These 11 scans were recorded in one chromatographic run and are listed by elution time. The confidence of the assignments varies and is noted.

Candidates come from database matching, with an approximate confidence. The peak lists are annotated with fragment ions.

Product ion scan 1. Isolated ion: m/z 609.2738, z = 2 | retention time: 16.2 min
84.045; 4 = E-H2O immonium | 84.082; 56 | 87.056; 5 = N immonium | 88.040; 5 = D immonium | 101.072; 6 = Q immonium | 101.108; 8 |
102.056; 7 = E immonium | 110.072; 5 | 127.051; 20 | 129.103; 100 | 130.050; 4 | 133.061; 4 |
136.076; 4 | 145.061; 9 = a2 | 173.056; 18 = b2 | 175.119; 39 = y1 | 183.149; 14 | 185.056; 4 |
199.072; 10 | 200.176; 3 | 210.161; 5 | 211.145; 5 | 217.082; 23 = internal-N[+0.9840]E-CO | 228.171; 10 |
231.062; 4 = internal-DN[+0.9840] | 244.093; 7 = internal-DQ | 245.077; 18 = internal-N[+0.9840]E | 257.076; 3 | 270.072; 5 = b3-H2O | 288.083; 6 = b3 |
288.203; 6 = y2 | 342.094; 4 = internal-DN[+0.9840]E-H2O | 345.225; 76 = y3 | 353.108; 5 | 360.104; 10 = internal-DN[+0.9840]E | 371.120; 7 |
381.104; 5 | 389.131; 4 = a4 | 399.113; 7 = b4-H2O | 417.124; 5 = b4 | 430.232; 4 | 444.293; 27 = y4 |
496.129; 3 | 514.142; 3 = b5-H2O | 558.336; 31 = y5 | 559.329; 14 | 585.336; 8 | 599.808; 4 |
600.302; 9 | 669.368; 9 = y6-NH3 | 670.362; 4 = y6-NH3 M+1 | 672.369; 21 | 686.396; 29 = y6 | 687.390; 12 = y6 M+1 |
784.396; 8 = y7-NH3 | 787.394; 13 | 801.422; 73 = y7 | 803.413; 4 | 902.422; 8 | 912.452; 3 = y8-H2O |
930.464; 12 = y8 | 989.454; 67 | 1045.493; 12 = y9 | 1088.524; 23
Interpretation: GDN[+0.9840]EDQNVGIR
How sure: firm, 99%
Other possibilities: none close

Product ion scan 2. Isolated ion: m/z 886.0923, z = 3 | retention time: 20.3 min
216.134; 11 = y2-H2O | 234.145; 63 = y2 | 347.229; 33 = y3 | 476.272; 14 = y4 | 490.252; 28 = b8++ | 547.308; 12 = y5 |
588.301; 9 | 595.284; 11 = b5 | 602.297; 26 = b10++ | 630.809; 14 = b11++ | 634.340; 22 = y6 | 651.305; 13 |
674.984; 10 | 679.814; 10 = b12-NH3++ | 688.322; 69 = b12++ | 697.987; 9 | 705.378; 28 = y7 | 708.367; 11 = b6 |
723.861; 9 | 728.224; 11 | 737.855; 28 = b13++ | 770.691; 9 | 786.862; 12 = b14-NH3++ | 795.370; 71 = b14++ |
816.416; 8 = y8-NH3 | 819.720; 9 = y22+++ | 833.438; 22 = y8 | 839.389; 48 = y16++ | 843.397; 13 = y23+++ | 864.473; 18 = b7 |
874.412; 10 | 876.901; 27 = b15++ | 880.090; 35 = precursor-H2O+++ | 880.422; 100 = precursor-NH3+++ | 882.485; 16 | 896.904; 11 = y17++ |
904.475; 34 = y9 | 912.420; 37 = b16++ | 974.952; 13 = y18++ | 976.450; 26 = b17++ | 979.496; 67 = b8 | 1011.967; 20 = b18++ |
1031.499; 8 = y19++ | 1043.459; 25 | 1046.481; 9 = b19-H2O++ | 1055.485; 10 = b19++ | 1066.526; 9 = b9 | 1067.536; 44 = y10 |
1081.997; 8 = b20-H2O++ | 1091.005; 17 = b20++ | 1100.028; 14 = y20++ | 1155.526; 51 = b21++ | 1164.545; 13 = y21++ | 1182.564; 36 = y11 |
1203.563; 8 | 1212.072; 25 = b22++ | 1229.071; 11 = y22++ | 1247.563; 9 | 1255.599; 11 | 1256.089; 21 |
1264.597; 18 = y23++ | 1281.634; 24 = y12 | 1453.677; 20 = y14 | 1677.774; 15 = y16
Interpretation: KAEEHIRN[+0.9840]SHGDVDYAQASAELSK
How sure: good, 90%
Other possibilities: none close

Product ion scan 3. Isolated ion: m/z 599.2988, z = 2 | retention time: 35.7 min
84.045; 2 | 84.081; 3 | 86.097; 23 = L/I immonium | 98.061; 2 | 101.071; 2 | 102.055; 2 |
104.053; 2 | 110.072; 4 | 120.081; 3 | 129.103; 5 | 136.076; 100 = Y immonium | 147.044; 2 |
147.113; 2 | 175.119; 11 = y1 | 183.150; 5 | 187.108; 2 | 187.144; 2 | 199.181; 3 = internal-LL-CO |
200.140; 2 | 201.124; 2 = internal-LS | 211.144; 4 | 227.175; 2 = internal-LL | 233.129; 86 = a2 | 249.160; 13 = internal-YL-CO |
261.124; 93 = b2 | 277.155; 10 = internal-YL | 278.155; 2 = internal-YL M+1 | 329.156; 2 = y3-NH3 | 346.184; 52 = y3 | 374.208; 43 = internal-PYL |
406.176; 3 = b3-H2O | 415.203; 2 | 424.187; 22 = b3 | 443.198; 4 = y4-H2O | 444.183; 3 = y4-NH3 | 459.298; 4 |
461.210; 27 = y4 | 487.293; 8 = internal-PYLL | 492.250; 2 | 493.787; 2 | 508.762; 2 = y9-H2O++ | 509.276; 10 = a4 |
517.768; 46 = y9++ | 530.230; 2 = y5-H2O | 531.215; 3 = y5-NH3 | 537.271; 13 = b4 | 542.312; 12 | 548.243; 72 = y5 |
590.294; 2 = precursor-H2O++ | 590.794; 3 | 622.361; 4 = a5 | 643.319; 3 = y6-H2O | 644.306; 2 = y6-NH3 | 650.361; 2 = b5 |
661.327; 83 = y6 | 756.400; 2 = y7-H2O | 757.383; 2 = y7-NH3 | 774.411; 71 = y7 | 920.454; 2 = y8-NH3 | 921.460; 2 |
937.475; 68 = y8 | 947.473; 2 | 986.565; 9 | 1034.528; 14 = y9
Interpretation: YPYLLSN[+0.9840]GNR
How sure: firm, 99%
Other possibilities: none close

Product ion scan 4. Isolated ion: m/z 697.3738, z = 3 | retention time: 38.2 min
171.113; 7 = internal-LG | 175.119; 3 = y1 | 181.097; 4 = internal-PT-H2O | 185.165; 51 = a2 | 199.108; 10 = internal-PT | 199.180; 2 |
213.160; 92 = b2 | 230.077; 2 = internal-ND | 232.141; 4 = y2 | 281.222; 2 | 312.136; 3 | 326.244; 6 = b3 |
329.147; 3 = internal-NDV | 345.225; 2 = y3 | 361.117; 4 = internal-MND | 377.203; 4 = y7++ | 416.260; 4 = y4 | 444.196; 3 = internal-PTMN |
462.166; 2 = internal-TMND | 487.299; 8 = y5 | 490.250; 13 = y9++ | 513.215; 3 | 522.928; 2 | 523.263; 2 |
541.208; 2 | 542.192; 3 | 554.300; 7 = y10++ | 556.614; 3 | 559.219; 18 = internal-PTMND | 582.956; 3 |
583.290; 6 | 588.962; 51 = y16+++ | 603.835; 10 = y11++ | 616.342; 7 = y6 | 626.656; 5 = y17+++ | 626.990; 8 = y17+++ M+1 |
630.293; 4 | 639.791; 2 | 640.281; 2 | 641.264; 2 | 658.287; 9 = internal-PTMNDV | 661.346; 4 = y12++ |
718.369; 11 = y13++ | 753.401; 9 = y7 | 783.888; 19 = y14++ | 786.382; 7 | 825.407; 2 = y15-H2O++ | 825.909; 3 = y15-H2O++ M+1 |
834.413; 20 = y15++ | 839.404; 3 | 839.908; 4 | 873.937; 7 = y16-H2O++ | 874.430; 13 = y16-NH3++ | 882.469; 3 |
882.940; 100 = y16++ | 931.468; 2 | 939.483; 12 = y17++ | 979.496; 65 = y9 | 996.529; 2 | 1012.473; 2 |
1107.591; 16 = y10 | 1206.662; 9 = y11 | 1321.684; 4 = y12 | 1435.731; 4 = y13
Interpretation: VLIPTMNDVKPEHEAALGR
How sure: firm, 99%
Other possibilities: none close

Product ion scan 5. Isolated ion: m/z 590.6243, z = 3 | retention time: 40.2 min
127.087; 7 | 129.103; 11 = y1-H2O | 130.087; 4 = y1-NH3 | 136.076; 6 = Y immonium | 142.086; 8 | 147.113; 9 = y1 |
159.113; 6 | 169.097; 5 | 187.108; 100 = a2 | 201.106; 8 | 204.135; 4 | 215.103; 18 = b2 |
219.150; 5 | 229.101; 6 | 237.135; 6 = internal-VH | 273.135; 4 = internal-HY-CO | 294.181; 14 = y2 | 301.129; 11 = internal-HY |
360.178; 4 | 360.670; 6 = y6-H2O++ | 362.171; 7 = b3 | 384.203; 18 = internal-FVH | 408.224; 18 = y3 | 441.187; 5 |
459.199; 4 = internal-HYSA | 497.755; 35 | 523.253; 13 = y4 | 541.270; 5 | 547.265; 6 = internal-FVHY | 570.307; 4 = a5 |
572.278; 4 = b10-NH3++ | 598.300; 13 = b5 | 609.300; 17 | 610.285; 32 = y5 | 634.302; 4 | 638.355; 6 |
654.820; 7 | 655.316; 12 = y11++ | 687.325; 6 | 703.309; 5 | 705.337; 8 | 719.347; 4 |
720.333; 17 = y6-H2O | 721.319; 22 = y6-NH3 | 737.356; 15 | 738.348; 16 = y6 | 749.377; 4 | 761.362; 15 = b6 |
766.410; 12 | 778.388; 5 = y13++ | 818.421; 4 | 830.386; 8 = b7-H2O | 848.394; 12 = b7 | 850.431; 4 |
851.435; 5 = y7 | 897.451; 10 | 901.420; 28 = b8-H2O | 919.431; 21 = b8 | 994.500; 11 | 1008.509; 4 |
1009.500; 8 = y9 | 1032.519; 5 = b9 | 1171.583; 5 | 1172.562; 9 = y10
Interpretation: DVFVHYSAIQSN[+0.9840]NFK
How sure: good, 85%
Other possibilities: DVFVHYSAIQSNN[+0.9840]FK - speculative, 10%
Localization is not certain.

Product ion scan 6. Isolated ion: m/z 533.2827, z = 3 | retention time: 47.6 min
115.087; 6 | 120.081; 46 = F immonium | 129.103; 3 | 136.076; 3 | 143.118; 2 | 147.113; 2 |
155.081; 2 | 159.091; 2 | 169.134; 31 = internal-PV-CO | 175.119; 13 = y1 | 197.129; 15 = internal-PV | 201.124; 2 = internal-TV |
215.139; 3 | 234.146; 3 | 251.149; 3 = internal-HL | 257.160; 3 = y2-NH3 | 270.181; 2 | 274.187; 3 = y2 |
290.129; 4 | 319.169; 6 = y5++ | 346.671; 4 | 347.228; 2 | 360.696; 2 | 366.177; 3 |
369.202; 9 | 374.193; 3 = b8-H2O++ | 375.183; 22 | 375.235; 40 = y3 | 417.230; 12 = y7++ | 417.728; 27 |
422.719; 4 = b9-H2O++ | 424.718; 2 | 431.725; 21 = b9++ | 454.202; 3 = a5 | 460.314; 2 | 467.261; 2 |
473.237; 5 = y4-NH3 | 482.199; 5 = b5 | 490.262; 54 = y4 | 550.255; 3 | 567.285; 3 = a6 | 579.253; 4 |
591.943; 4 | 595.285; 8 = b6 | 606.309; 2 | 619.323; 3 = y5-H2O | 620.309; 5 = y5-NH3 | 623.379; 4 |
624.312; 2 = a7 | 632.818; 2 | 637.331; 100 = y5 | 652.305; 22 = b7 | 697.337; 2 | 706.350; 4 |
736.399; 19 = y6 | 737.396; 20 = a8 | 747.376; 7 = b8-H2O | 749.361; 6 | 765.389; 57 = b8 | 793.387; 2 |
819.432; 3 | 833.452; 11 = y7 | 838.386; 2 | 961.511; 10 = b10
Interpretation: GGTEHLGLPVFN[+0.9840]TVR
How sure: good, 90%
Other possibilities: none close

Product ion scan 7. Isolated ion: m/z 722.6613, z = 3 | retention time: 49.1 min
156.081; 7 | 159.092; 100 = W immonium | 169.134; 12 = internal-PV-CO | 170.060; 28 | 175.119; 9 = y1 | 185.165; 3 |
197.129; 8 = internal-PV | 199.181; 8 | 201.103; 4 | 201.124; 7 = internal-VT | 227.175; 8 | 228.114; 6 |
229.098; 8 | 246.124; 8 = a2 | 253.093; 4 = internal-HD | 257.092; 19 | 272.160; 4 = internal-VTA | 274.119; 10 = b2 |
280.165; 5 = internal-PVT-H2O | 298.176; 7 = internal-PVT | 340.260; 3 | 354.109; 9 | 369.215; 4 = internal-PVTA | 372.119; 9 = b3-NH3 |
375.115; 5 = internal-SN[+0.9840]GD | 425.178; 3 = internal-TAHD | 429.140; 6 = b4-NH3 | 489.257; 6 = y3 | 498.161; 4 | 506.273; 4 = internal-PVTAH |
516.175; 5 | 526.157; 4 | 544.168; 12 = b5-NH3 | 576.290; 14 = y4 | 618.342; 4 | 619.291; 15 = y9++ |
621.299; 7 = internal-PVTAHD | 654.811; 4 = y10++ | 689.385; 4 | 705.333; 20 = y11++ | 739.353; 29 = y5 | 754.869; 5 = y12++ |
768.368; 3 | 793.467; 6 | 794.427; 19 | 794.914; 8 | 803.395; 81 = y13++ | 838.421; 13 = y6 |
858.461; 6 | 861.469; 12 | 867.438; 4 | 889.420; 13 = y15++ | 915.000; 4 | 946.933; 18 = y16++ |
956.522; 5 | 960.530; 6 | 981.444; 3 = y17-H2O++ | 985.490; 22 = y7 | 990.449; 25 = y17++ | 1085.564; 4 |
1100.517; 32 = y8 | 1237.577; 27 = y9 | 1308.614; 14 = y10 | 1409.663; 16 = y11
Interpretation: WSN[+0.9840]GDPVTAHDFVYSWQR
How sure: fair, 65%
Other possibilities: none close

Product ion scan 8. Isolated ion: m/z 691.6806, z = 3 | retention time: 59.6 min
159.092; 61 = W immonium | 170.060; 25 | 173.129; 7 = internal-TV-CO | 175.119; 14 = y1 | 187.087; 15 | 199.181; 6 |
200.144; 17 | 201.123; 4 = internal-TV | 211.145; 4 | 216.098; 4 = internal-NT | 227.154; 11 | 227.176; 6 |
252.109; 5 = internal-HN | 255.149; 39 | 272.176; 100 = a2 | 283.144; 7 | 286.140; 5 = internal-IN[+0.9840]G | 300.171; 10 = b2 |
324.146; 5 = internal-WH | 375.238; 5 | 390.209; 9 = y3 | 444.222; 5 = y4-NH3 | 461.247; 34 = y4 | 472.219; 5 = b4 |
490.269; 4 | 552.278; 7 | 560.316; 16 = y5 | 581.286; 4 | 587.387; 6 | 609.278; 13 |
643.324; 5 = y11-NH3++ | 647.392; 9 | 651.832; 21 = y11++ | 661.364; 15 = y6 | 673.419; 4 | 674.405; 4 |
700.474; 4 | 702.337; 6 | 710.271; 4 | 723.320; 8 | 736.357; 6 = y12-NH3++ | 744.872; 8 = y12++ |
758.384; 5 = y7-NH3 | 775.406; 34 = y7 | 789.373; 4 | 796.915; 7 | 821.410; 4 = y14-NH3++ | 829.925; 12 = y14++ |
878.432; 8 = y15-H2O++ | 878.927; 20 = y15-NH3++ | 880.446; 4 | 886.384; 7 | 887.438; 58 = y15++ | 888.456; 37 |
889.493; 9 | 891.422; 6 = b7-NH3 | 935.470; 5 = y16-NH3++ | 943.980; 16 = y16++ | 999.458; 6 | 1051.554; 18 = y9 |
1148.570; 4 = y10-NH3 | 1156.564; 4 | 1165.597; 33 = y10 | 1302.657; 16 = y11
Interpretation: WIN[+0.9840]GLWHNYLNTVATNR
How sure: tentative, 40%
Other possibilities: none close

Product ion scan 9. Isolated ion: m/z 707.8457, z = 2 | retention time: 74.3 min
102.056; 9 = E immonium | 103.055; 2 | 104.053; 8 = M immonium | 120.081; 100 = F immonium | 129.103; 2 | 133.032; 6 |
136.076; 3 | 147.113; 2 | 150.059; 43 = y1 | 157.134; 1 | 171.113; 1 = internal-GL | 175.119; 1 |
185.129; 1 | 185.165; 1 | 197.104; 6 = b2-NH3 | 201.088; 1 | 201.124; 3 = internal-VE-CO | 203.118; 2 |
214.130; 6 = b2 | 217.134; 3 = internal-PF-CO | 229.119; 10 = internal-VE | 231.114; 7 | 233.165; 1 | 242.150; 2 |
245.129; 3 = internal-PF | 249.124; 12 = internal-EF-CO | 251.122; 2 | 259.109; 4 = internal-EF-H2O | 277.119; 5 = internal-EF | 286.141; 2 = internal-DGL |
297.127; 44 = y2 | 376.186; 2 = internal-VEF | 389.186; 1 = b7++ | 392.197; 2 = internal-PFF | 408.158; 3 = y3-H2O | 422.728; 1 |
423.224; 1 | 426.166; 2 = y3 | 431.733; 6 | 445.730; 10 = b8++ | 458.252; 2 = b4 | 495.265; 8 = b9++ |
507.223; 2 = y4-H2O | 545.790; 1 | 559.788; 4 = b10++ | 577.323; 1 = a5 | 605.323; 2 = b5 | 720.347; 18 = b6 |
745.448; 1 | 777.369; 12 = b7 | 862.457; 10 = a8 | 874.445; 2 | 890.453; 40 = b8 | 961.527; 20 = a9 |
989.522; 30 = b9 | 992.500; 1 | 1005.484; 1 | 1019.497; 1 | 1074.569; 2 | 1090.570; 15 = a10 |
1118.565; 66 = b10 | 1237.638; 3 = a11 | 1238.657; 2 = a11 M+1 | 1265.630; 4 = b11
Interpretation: GRPFFDGLVEFM
How sure: firm, 99%
Other possibilities: none close

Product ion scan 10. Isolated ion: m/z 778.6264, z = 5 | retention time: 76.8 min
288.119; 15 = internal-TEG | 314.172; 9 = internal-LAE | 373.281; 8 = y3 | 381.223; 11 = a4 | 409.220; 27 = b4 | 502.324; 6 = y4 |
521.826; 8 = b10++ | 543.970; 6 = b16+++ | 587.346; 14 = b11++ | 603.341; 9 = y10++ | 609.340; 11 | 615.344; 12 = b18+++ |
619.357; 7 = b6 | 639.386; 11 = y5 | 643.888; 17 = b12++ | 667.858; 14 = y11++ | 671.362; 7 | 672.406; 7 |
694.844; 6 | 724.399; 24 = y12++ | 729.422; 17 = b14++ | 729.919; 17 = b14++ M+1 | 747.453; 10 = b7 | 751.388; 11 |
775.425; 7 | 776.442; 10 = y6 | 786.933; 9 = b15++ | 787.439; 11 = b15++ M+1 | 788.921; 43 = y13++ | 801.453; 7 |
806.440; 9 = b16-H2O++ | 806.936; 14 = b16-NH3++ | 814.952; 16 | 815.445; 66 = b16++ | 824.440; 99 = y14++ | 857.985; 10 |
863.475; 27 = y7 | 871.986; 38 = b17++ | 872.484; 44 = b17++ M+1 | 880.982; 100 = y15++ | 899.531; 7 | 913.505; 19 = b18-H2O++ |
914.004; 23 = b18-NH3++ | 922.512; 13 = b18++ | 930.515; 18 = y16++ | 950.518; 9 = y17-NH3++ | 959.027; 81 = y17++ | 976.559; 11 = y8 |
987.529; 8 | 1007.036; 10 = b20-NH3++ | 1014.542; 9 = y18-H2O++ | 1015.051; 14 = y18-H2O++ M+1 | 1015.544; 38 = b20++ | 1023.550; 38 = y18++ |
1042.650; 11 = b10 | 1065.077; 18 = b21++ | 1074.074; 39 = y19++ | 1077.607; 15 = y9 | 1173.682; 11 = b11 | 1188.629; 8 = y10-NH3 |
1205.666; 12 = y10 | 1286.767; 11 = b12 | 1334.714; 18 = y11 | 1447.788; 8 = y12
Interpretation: SLAHPLKPVVMIGNN[+0.9840]GLTEGVLAEIEQTLSHHELIK
How sure: fair, 65%
Other possibilities: SLAHPLKPVVMIGN[+0.9840]NGLTEGVLAEIEQTLSHHELIK - speculative, 30%
Localization is not certain.

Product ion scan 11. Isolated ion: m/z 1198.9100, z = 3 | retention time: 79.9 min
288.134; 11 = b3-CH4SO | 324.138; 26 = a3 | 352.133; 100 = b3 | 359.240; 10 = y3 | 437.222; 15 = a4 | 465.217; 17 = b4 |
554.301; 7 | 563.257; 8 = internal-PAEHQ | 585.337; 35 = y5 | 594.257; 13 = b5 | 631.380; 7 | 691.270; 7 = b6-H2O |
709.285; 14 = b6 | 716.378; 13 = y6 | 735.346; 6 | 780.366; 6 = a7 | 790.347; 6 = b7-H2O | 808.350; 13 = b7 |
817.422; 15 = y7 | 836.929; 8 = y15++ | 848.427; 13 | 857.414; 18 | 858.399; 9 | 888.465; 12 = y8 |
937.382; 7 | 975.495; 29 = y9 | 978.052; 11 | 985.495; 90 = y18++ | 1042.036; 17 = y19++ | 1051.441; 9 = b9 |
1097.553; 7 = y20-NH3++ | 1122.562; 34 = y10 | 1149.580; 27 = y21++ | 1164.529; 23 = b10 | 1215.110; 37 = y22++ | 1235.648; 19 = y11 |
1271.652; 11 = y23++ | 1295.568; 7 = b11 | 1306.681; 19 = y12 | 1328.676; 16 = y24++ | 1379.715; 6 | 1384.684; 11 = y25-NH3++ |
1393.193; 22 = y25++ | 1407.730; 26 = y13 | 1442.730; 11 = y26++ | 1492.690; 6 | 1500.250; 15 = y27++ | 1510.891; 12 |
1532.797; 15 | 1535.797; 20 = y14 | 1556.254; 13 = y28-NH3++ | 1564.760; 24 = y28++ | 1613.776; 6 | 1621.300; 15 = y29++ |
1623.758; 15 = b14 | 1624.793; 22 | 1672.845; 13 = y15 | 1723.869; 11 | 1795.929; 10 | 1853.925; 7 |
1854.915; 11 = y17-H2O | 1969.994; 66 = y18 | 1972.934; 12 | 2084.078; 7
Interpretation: M[+15.9949]GFIEDVENIMSQIPAEHQTALFSATMPEAIR as its M+2 isotope
How sure: firm, 99%
Other possibilities: none close

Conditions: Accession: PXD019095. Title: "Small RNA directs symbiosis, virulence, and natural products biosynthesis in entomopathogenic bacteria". Taxon: Photorhabdus laumondii. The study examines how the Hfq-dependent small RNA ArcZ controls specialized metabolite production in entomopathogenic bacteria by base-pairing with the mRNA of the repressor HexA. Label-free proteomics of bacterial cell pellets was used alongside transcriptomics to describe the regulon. Protein digestion was performed with trypsin. Instrument of acquisition: Q Exactive.